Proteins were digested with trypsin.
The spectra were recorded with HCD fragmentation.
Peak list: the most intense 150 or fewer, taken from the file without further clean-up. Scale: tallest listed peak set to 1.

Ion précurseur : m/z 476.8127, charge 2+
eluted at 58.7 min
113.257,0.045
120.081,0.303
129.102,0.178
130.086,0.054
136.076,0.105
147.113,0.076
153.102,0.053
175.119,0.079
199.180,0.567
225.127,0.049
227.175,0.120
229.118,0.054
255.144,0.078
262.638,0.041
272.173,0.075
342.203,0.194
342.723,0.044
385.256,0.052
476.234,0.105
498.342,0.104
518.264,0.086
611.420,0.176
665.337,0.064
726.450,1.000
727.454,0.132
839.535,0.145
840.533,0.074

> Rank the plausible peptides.
IIDLIIPR (confidence 99%)

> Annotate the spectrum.
175.12 y1, 272.17 y2, 385.26 y3, 498.34 y4, 611.42 y5, 726.45 y6, 839.54 y7, 227.18 b2, 342.20 b3, 255.14 y2-NH3, 199.18 a2, 229.12 internal-ID, 727.45 y6 iso1, 840.53 y7 iso1